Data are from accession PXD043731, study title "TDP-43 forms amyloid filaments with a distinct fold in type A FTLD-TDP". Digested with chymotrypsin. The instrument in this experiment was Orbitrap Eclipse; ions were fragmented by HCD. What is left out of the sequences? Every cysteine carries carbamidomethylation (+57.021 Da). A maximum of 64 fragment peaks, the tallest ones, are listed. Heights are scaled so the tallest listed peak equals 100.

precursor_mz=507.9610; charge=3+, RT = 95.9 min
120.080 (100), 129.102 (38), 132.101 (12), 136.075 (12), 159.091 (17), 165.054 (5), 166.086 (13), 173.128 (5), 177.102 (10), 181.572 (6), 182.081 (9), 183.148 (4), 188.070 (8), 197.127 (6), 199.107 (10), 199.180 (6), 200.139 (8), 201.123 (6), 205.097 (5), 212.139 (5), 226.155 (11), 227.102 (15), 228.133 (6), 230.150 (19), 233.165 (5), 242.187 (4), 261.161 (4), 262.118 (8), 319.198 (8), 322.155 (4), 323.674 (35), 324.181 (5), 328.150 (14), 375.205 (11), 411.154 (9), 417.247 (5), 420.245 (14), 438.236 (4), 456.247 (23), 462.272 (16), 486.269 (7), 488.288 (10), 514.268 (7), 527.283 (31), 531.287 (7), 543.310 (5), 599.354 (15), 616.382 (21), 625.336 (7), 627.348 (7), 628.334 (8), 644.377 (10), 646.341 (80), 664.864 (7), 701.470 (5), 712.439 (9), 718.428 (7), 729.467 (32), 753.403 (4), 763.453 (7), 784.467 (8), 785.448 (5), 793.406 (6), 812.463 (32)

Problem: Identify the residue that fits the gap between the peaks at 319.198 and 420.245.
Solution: Peak-to-peak difference 101.047; matches threonine (T), residue mass 101.048.

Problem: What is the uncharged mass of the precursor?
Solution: 1520.861 Da, i.e. (m/z − 1.00728) × 3.

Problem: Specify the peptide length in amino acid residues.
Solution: The peptide is 13 residues long.

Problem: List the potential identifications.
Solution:
  IKFINLFPETKAT | 0.98

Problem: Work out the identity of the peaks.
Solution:
| m/z | ion |
|---|---|
| 120.080 | imm F |
| 646.341 | y6 |
| 323.674 | y6++ |
| 729.467 | b6 |
| 527.283 | PETKA internal |
| 456.247 | PETK internal |
| 616.382 | b5 |
| 230.150 | TK internal |
| 227.102 | PE internal |
| 599.354 | b5-NH3 |
| 420.245 | y4 |
| 328.150 | PET internal |
| 375.205 | FIN internal |
| 488.288 | FINL internal |
| 199.107 | PE-CO internal |
| 712.439 | b6-NH3 |
| 628.334 | y6-H2O |
| 319.198 | y3 |
| 200.139 | KA internal |
| 228.133 | IN internal |
| 793.406 | y7 |
| 701.470 | a6 |
| 233.165 | FI-CO internal |
| 212.139 | TK-H2O internal |
| 543.310 | b9-NH3++ |
| 261.161 | FI internal |
| 242.187 | b2 |

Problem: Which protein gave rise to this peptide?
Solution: AP-2 complex subunit alpha-1 (AP2A1, O95782), residues 546 to 558.

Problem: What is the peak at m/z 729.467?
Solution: Ion b6 is the peak at m/z 729.467: the first 6 residues (IKFINL), charge 1+.